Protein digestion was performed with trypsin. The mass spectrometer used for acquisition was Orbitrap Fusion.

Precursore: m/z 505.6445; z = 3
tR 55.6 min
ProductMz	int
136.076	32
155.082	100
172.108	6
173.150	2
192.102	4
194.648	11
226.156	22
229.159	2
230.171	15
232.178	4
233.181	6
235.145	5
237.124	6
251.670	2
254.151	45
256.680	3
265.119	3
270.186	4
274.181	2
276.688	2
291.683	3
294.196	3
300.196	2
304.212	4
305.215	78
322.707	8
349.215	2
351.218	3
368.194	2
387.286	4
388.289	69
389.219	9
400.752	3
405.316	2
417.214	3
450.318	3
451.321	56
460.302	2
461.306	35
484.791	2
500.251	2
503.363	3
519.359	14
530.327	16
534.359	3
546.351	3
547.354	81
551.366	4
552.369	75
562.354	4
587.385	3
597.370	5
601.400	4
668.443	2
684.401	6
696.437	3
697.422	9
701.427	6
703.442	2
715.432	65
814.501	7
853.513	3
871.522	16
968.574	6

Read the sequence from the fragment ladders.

Given a precursor m/z of 505.6445 and a charge of 3+, the neutral mass equals 1513.912 Da.

y ions, from the C-terminus, starting at water plus a proton (19.018):
y1 451.321: +432.303 = K(+304.21)
y2 552.369: +101.048 = T
y3 715.432: +163.063 = Y
y4 814.501: +99.069 = V
y5 871.522: +57.021 = G
y6 968.574: +97.052 = P
Remainder from the last y ion to MH+: 546.34 = tentatively K(+304.21) + N, order unknown

b ions in order from the N-terminus, measured from a proton (1.007):
b2 547.354: +546.347 = tentatively K(+304.21) + N, order unknown
b4 701.427: +154.073 = tentatively G + P, order unknown

That gives (546.347 Da)PGVYTK[TMTpro]; these steps do not settle the rest.

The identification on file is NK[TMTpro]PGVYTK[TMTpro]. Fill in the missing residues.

NK[TMTpro] accounts for the 546.347 gap (calc. 546.345).
Its calculated mass is 1513.911 Da, and the precursor gives 1513.912.

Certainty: 0.99
Assigned peaks: immonium Y = 136.076, int PG = 155.082, int YT-CO = 237.124, int PGV = 254.151, int YT = 265.119, b(2)^2 = 274.181, y(2)^2 = 276.688, cleaved tag = 305.215, b(3)^2 = 322.707, y(3)-H2O^2 = 349.215, b(4)^2 = 351.218, b(5)^2 = 400.752, int PGVY = 417.214, y(1) = 451.321, y(6)^2 = 484.791, a(2) = 519.359, b(2)-NH3 = 530.327, y(2)-H2O = 534.359, b(2) = 547.354, y(2) = 552.369, int K[TMTpro]PG = 587.385, b(4)-NH3 = 684.401, y(3)-H2O = 697.422, b(4) = 701.427, y(3) = 715.432, y(4) = 814.501, y(5)-H2O = 853.513, y(5) = 871.522, y(6) = 968.574